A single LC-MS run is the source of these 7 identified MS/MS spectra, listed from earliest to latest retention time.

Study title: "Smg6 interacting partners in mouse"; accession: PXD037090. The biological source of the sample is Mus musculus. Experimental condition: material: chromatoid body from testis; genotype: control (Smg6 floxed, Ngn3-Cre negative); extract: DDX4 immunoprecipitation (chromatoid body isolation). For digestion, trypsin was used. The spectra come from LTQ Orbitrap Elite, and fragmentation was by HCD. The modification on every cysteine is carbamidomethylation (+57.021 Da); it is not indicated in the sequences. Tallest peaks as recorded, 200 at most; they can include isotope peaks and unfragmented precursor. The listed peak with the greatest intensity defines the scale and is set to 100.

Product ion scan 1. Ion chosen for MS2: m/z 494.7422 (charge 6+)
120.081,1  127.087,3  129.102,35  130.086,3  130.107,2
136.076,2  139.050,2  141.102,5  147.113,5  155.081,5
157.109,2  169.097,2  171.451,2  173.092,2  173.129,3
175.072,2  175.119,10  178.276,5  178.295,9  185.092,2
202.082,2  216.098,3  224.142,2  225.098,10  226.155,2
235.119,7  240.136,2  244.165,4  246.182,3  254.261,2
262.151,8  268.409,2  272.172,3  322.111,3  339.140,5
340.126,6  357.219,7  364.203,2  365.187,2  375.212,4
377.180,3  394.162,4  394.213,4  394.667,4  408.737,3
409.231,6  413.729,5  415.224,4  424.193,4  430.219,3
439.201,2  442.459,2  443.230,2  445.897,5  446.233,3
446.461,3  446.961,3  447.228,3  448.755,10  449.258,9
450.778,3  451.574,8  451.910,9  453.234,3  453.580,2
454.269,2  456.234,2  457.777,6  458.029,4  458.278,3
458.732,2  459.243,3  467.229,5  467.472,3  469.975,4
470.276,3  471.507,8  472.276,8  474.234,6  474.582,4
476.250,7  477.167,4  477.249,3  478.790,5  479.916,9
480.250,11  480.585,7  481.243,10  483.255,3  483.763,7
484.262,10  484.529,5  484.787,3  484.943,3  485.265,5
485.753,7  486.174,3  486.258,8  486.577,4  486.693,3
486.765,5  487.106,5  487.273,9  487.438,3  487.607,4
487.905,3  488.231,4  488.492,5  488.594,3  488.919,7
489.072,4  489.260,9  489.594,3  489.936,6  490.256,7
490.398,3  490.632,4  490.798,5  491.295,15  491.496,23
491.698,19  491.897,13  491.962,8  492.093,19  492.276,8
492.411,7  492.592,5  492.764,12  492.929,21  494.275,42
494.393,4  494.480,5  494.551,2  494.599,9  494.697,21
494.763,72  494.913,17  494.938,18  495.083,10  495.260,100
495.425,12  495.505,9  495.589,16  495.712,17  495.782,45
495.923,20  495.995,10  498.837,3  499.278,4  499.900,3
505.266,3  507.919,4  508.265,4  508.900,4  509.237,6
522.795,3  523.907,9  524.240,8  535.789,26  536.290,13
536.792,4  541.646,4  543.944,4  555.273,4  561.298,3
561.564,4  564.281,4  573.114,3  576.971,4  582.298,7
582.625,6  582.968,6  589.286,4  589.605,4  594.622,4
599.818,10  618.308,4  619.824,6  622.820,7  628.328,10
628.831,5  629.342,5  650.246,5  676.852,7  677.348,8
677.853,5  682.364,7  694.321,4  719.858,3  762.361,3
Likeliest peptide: SHDVKNGGESAHPAHSPGQSSPRPGVSQR
Assignment confidence: 90%
Labelled peaks:
mz,ion
157.109,y1-H2O
175.119,y1
225.098,b2
322.111,b3-H2O
340.126,b3
448.755,y8^2
449.258,y8^2 13C
451.574,y13^3
451.910,y13^3 13C
483.763,y9-NH3^2
492.276,y9^2
508.900,b15^3
509.237,b15^3 13C
535.789,y10^2
536.290,y10^2 13C
536.792,y10^2 13C2
582.298,y17^3
599.818,y11^2
619.824,y12-NH3^2
628.328,y12^2
628.831,y12^2 13C
676.852,y13^2
677.348,y13^2 13C
677.853,y13^2 13C2
694.321,b14^2

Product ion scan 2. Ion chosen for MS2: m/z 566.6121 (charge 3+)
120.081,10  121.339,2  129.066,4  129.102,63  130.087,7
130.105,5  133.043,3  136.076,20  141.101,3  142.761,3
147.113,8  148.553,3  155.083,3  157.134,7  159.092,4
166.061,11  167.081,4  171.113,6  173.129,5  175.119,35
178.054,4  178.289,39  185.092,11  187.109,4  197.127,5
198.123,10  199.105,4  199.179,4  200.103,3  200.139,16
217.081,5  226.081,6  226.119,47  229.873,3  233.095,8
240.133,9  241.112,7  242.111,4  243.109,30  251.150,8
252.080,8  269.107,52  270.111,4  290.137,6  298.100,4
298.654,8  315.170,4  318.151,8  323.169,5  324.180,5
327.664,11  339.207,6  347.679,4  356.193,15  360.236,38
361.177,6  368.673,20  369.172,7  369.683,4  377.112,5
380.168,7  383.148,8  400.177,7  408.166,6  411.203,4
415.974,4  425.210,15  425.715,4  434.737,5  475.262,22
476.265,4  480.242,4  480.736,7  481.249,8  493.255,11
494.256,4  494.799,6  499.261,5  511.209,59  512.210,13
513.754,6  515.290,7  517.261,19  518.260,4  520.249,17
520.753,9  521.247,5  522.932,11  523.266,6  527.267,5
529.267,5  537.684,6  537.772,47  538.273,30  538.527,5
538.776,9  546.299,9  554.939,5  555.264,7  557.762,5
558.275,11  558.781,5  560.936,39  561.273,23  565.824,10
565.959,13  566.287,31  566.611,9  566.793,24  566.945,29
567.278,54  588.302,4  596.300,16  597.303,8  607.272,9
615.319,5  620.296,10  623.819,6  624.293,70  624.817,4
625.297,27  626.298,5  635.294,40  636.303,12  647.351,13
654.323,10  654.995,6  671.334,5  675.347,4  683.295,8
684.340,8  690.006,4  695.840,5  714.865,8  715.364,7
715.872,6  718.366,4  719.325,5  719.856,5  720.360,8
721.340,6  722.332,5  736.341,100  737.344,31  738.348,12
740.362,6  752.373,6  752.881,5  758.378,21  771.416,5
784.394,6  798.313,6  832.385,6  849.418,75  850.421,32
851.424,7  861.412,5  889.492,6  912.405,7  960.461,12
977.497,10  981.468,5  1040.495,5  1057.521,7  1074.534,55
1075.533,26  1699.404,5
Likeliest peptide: MHNQIPQITCDGKR
Assignment confidence: 99%
Labelled peaks:
mz,ion
133.043,imm(C(cam))
175.119,y1
198.123,PQ-CO internal
226.119,PQ internal
241.112,a2
243.109,NQ internal
269.107,b2
270.111,b2 13C
318.151,y5^2
356.193,NQI internal
360.236,y3
361.177,b6^2
368.673,y6^2
369.172,y6^2 13C
377.112,TCD internal
380.168,HNQ internal
383.148,b3
425.210,b7^2
425.715,b7^2 13C
475.262,y4
476.265,y4 13C
480.242,y8-H2O^2
480.736,y8-NH3^2
493.255,HNQI internal
494.256,HNQI internal 13C
511.209,b4
512.210,b4 13C
522.932,y13^3
523.266,y13^3 13C
537.772,y9^2
538.273,y9^2 13C
538.776,y9^2 13C2
560.936,precursor-NH3^3
561.273,precursor-NH3^3 13C
566.611,precursor^3
596.300,a5
597.303,a5 13C
607.272,b5-NH3
624.293,b5
625.297,b5 13C
626.298,b5 13C2
635.294,y5
721.340,b6
736.341,y6
737.344,y6 13C
738.348,y6 13C2
832.385,b7-NH3
849.418,precursor^2
960.461,y8-NH3
1057.521,y9-NH3
1074.534,y9
1075.533,y9 13C

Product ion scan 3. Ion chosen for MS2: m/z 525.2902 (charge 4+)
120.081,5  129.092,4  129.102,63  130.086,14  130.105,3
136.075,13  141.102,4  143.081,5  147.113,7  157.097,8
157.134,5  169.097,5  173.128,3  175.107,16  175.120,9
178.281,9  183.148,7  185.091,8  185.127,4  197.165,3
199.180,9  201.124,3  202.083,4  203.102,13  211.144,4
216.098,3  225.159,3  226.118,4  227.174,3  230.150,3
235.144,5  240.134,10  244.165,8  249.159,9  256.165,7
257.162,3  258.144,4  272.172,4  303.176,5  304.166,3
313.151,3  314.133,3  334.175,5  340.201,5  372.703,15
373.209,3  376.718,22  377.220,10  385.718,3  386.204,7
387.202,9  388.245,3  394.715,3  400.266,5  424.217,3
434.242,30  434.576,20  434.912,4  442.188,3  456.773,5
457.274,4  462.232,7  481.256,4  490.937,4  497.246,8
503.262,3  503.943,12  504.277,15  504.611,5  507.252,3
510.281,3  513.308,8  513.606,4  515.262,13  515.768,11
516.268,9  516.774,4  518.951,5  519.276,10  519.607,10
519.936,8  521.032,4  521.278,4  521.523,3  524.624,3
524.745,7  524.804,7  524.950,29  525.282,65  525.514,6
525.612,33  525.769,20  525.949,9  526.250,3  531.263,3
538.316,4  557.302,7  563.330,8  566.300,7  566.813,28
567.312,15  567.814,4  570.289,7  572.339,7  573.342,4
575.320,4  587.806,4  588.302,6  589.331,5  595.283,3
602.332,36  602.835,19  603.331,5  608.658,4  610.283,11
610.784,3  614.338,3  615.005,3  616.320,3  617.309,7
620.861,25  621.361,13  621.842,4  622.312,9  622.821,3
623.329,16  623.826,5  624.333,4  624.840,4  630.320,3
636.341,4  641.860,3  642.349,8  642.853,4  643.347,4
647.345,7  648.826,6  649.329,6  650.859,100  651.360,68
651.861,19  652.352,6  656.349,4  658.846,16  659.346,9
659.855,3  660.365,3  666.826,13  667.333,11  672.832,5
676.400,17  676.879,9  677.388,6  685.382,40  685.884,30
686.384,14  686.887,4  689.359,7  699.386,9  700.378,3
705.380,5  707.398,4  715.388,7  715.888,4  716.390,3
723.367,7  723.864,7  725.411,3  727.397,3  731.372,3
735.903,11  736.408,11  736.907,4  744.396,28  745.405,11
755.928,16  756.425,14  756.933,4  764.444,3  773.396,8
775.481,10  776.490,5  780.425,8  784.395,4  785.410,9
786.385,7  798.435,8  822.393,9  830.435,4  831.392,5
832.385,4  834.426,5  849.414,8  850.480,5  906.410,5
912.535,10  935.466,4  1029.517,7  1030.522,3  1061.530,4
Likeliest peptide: EKSDKPIPAGTARPNTFLR
Assignment confidence: 90%
Labelled peaks:
mz,ion
120.081,imm(F)
175.120,y1
226.118,PAG internal
230.150,a2
240.134,b2-H2O
258.144,b2
313.151,PNT internal
334.175,b6-H2O^2
434.242,y12^3
434.576,y12^3 13C
434.912,y12^3 13C2
442.188,b4-H2O
521.032,precursor-NH3^4
521.278,precursor-NH3^4 13C
566.813,y10^2
567.312,y10^2 13C
567.814,y10^2 13C2
570.289,b5-H2O
588.302,b5
602.332,y11^2
602.835,y11^2 13C
603.331,y11^2 13C2
614.338,y17^3
641.860,y12-H2O^2
642.349,y12-NH3^2
642.853,y12-NH3^2 13C
650.859,y12^2
651.360,y12^2 13C
651.861,y12^2 13C2
707.398,y13^2
755.928,y14^2
756.425,y14^2 13C
756.933,y14^2 13C2
773.396,b15-NH3^2
780.425,b7-H2O
798.435,b7

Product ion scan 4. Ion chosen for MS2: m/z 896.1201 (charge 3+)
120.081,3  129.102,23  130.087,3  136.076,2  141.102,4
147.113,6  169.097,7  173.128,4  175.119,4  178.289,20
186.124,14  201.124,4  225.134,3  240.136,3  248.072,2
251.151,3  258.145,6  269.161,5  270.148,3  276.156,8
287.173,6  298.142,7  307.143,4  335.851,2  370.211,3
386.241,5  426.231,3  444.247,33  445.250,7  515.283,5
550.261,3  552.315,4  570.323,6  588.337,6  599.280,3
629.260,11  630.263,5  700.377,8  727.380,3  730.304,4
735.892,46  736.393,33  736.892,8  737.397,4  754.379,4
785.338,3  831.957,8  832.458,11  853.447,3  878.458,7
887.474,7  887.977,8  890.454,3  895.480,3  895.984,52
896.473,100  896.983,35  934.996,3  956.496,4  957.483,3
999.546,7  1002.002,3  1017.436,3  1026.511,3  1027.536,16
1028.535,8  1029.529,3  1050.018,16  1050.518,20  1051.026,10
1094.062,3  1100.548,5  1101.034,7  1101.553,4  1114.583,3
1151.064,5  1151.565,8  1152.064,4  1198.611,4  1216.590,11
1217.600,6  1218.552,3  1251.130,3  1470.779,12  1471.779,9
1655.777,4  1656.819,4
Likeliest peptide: GKTVTTPWTEDPRLFADQGAAPAEK
Assignment confidence: 90%
Labelled peaks:
mz,ion
120.081,imm(F)
129.102,y1-H2O
130.087,y1-NH3
147.113,y1
169.097,b2-NH3
173.128,TV-CO internal
186.124,b2
201.124,TV internal
240.136,AAP internal
258.145,y5^2
269.161,b3-H2O
270.148,b3-NH3
276.156,y2
287.173,b3
298.142,PAE internal
386.241,b4
444.247,y4
445.250,y4 13C
515.283,y5
570.323,b6-H2O
588.337,b6
629.260,PWTED internal
630.263,PWTED internal 13C
700.377,PRLFAD internal
727.380,y14-NH3^2
735.892,y14^2
736.393,y14^2 13C
736.892,y14^2 13C2
737.397,y14^2 13C3
754.379,y8-NH3
890.454,precursor-NH3^3
1050.018,y19^2
1050.518,y19^2 13C
1051.026,y19^2 13C2
1100.548,y20^2
1151.064,y21^2
1151.565,y21^2 13C
1152.064,y21^2 13C2
1216.590,b11
1217.600,b11 13C
1251.130,y23^2
1470.779,y14
1471.779,y14 13C

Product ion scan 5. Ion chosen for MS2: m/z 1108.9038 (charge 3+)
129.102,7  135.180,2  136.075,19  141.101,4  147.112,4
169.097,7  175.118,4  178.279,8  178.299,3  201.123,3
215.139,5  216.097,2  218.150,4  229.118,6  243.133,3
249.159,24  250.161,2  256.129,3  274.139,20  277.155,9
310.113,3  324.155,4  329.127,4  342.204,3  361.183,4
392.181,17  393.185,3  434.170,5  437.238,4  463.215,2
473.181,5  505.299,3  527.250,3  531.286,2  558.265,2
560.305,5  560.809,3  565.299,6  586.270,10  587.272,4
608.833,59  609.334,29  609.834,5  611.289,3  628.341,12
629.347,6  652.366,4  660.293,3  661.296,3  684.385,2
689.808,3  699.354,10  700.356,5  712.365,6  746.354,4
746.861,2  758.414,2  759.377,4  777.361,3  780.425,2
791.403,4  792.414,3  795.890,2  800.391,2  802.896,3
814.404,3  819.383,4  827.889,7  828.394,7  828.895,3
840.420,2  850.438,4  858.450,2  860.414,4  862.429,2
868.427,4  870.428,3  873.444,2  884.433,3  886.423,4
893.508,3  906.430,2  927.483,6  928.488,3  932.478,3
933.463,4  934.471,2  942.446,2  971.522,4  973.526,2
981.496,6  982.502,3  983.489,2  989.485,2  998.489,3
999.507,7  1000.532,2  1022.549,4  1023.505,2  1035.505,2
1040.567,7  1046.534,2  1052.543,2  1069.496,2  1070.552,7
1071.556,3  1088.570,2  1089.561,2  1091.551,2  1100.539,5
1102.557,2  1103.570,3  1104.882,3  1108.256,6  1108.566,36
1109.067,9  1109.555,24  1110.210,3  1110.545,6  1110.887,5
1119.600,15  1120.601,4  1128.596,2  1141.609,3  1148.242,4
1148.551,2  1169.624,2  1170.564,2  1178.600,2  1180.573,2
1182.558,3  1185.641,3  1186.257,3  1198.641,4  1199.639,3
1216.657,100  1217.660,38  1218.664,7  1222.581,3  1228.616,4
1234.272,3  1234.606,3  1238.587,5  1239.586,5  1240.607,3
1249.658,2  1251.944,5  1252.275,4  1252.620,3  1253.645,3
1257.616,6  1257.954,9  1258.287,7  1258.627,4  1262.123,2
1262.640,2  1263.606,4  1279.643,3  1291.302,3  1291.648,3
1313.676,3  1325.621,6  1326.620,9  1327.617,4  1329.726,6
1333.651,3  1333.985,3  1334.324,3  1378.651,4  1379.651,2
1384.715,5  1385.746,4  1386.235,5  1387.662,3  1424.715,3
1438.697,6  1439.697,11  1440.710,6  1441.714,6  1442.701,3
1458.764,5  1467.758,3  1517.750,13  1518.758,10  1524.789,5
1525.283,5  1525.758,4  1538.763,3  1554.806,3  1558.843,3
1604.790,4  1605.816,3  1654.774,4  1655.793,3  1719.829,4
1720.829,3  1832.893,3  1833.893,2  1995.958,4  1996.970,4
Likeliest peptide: YIDYGNTEILNRSDIVEIPPELQFSSIAK
Assignment confidence: 99%
Labelled peaks:
mz,ion
129.102,y1-H2O
136.075,imm(Y)
147.112,y1
201.123,y2-NH3
215.139,EI-CO internal
216.097,NT internal
218.150,y2
243.133,EI internal
249.159,a2
250.161,a2 13C
277.155,b2
324.155,PPE internal
342.204,IVE internal
392.181,b3
393.185,b3 13C
437.238,EIPP internal
505.299,y5
560.305,y10^2
560.809,y10^2 13C
565.299,PPELQ internal
608.833,y11^2
609.334,y11^2 13C
609.834,y11^2 13C2
652.366,y6
712.365,PPELQF internal
780.425,y7
819.383,b14-NH3^2
827.889,b14^2
828.394,b14^2 13C
828.895,b14^2 13C2
884.433,b15^2
893.508,y8
989.485,b17-H2O^2
998.489,b17^2
1022.549,y9
1069.496,b9
1103.570,b19^2
1119.600,y10
1120.601,y10 13C
1128.596,y20^2
1182.558,b10
1198.641,y11-H2O
1199.639,y11-H2O 13C
1216.657,y11
1217.660,y11 13C
1218.664,y11 13C2
1249.658,y22^2
1329.726,y12
1385.746,y25^2
1458.764,y13
1524.789,y27^2
1525.283,y27^2 13C
1654.774,b14
1995.958,b17
1996.970,b17 13C
Likely also present: DLYANTVLSGGTTMYPGIADR (2+, m/z 1108.04): y1 175.118, b2 229.118, y3 361.183, b4 463.215, y5 531.286, y6 628.341, y7 791.403, y12 1238.587, y13 1325.621, y14 1438.697

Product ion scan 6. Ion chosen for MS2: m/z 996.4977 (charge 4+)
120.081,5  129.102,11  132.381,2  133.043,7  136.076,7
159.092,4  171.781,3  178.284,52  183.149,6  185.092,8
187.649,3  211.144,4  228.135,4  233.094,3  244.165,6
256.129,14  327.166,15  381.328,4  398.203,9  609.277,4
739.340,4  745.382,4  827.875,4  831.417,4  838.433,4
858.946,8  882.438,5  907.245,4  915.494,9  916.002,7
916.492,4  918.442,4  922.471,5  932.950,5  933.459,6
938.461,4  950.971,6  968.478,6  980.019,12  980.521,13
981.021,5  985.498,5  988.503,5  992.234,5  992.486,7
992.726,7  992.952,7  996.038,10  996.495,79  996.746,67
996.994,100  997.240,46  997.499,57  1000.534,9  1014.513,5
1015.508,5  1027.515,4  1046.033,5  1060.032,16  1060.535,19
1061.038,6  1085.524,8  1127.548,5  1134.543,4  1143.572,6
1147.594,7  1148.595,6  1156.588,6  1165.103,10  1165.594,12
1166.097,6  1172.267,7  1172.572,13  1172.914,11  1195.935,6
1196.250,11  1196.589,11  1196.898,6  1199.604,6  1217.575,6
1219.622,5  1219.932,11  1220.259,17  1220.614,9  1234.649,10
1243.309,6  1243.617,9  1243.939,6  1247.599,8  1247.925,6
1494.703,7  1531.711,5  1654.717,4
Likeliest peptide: [Acetyl]-AAAAAASHLNLDALREVLECPICMESFTEEQLRPK
Assignment confidence: 90%
Labelled peaks:
mz,ion
120.081,imm(F)
129.102,y1-H2O
133.043,imm(C(cam))
185.092,b2
228.135,a3
244.165,y2
256.129,b3
327.166,b4
398.203,b5
739.340,y12-NH3^2
827.875,y13^2
858.946,b17^2
915.494,b18^2
916.002,b18^2 13C
932.950,y15^2
933.459,y15^2 13C
980.019,b19^2
980.521,b19^2 13C
981.021,b19^2 13C2
992.234,precursor-NH3^4
992.486,precursor-NH3^4 13C
996.495,precursor^4
996.746,precursor^4 13C
996.994,precursor^4 13C2
997.240,precursor^4 13C3
1000.534,y8
1060.032,b20^2
1060.535,b20^2 13C
1061.038,b20^2 13C2
1147.594,y9
1148.595,y9 13C
1156.588,b22-NH3^2
1165.103,b22^2
1195.935,y30^3
1219.622,b13
1234.649,y10
1494.703,y12

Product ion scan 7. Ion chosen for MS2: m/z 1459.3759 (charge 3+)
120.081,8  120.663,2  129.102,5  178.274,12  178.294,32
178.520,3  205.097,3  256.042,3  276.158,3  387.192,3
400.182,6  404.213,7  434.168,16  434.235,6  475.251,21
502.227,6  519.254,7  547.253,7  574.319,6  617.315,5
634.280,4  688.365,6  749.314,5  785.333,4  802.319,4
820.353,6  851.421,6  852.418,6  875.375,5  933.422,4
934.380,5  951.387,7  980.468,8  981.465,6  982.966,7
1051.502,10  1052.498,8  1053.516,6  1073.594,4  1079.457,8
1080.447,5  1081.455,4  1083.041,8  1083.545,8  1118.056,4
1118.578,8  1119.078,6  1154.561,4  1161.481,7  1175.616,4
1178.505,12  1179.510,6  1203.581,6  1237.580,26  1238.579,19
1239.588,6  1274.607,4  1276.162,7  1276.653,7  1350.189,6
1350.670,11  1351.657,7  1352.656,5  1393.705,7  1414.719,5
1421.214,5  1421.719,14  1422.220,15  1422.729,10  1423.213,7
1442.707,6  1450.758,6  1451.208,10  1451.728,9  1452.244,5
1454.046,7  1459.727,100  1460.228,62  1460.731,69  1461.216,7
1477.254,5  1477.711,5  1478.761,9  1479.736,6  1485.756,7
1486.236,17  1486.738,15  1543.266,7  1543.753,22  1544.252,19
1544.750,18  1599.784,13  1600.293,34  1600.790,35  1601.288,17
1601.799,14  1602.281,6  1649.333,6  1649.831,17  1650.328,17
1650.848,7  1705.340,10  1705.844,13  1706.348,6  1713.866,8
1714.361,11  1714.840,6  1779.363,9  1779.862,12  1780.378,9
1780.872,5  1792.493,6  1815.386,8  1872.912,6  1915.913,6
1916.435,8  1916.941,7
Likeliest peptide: FGNDLSDAMQVLDEGSFTTLASLNELEKIWAEYNVAQEK
Assignment confidence: 90%
Labelled peaks:
mz,ion
120.081,imm(F)
129.102,y1-H2O
205.097,b2
276.158,y2
387.192,y3-NH3
400.182,GNDL internal
404.213,y3
434.168,b4
475.251,y4
519.254,a5
547.253,b5
574.319,y5
634.280,b6
688.365,y6
749.314,b7
820.353,b8
851.421,y7
852.418,y7 13C
934.380,b9-NH3
951.387,b9
980.468,y8
981.465,y8 13C
1051.502,y9
1052.498,y9 13C
1079.457,b10
1118.056,y19^2
1161.481,b11-NH3
1178.505,b11
1179.510,b11 13C
1237.580,y10
1238.579,y10 13C
1239.588,y10 13C2
1350.670,y11
1421.214,y25^2
1421.719,y25^2 13C
1422.220,y25^2 13C2
1422.729,y25^2 13C3
1477.254,y26-NH3^2
1478.761,y12
1485.756,y26^2
1543.266,y27^2
1599.784,y28^2
1600.293,y28^2 13C
1600.790,y28^2 13C2
1601.288,y28^2 13C3
1649.333,y29^2
1649.831,y29^2 13C
1650.328,y29^2 13C2